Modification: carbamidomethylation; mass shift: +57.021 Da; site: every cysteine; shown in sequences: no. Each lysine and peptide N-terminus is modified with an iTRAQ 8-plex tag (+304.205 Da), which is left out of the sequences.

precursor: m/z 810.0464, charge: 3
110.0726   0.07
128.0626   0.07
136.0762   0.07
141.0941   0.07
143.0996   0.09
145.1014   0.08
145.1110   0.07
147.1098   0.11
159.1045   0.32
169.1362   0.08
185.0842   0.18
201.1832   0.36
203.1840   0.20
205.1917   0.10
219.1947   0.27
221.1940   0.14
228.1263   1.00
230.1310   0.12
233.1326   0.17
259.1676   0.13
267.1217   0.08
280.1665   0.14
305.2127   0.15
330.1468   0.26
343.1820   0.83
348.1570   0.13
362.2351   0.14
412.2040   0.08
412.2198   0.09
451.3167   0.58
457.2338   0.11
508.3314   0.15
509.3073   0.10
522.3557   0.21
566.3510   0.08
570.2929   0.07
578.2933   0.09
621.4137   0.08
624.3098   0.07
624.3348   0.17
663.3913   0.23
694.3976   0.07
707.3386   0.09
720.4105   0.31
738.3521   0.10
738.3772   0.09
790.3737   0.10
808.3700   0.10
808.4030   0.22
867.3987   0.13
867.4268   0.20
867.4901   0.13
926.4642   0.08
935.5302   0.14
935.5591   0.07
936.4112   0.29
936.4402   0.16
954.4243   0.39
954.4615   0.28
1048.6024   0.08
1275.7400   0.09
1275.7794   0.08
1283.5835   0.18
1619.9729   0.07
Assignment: GFDNESPYSIM[+15.9949]FGPDK (almost certain)
Formula: C95[13C]14H162N24[15N]2O34S
Intensity explained: 30%
Annotation:
110.0726   0.07 <?>
128.0626   0.07 <?>
136.0762   0.07 <Y immonium>
141.0941   0.07 <?>
143.0996   0.09 <?>
145.1014   0.08 <?>
145.1110   0.07 <?>
147.1098   0.11 <?>
159.1045   0.32 <?>
169.1362   0.08 <?>
185.0842   0.18 <?>
201.1832   0.36 <?>
203.1840   0.20 <?>
205.1917   0.10 <?>
219.1947   0.27 <?>
221.1940   0.14 <?>
228.1263   1.00 <?>
230.1310   0.12 <?>
233.1326   0.17 <?>
259.1676   0.13 <?>
267.1217   0.08 <?>
280.1665   0.14 <?>
305.2127   0.15 <cleaved tag>
330.1468   0.26 <SPY-H2O internal>
343.1820   0.83 <?>
348.1570   0.13 <SPY internal>
362.2351   0.14 <b1>
412.2040   0.08 <?>
412.2198   0.09 <?>
451.3167   0.58 <y1>
457.2338   0.11 <?>
508.3314   0.15 <?>
509.3073   0.10 <b2>
522.3557   0.21 <?>
566.3510   0.08 <y2>
570.2929   0.07 <?>
578.2933   0.09 <?>
621.4137   0.08 <?>
624.3098   0.07 <?>
624.3348   0.17 <b3>
663.3913   0.23 <y3>
694.3976   0.07 <?>
707.3386   0.09 <?>
720.4105   0.31 <y4>
738.3521   0.10 <?>
738.3772   0.09 <b4>
790.3737   0.10 <?>
808.3700   0.10 <?>
808.4030   0.22 <?>
867.3987   0.13 <?>
867.4268   0.20 <b5>
867.4901   0.13 <y5>
926.4642   0.08 <a6>
935.5302   0.14 <?>
935.5591   0.07 <?>
936.4112   0.29 <?>
936.4402   0.16 <b6-H2O>
954.4243   0.39 <?>
954.4615   0.28 <b6>
1048.6024   0.08 <?>
1275.7400   0.09 <?>
1275.7794   0.08 <?>
1283.5835   0.18 <b9-H2O>
1619.9729   0.07 <?>

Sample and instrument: Sample species: Arachis hypogaea. The sample: run type: fraction series; material: shell; extract: high-pH reversed-phase peptide fraction; itraq channels: mixed treatment conditions. The protease here was trypsin. Run on TripleTOF 5600.